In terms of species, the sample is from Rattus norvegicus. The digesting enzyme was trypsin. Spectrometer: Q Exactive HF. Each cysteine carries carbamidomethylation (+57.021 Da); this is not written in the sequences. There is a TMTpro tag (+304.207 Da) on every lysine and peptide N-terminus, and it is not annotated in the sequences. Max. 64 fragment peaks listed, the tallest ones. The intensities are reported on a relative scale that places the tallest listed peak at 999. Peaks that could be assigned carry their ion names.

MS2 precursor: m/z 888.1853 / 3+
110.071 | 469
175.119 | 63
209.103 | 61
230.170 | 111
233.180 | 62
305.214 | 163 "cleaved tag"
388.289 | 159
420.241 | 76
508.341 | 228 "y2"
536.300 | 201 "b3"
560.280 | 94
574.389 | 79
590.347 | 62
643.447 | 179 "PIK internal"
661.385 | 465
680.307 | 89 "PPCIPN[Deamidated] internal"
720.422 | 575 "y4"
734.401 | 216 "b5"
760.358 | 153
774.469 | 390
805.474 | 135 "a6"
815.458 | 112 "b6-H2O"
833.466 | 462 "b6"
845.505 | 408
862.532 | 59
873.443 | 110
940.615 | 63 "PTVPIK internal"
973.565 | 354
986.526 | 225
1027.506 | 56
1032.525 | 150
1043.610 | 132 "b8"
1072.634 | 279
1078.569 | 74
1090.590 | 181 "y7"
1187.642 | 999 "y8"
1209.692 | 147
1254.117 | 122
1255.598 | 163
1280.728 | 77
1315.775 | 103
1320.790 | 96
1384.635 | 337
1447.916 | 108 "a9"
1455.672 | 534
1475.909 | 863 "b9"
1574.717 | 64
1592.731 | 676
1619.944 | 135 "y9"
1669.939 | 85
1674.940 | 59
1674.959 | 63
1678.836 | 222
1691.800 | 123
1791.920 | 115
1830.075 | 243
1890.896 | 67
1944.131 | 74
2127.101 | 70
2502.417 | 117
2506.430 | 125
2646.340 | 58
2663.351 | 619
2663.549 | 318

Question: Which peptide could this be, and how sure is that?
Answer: {"SGSPTVPIKPPCIPN[Deamidated]GK": "95%"}

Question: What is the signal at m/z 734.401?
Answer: Ion: b5. m/z: 734.401. Corresponds to the first 5 residues (SGSPT), charge 1+.

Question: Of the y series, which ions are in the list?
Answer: y2, y4, y7, y8 and y9.

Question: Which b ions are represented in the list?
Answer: b3, b5, b6, b8 and b9.